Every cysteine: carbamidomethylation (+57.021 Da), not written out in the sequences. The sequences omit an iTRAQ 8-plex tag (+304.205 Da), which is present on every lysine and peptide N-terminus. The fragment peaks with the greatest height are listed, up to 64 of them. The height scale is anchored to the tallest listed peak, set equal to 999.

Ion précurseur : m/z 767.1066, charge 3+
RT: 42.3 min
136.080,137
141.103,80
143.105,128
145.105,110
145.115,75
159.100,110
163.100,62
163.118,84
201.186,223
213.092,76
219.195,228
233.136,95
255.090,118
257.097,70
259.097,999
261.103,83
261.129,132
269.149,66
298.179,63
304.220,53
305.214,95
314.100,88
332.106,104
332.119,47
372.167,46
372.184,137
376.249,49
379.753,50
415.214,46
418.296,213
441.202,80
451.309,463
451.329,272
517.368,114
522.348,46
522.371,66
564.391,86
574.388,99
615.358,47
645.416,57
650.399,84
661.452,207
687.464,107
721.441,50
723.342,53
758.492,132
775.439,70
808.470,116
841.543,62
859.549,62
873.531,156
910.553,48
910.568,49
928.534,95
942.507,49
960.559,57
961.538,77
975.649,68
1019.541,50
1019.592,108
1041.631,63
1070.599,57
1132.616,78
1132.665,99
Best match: LVGLATCLPYVSAQAK [0.99]
Modified residues: only the fixed ones; Monoisotopic mass: 2298.3231 Da; Explained intensity: 25%; Bond coverage: 14 of 15; Observed mass: 2298.298 Da; Residues whose order the peaks leave open: Y10-V11
What each peak is:
451.309	y(1)+
418.296	b(1)+
758.492	b(5)+
808.470	y(5)+
517.368	b(2)+
1019.592	b(7)+
687.464	b(4)+
1132.665	b(8)+
574.388	b(3)+
650.399	y(3)+
841.543	b(6)-H2O+
859.549	b(6)+
1070.599	y(7)+
721.441	y(4)+
522.348	y(2)+

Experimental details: Organism(s): Arachis hypogaea. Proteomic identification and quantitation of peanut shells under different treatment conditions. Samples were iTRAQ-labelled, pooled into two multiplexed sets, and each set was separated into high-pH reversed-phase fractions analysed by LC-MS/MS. The sample: run type: fraction series; material: shell; extract: high-pH reversed-phase peptide fraction; itraq channels: mixed treatment conditions. The enzyme used for digestion was trypsin. MS/MS acquired on TripleTOF 5600.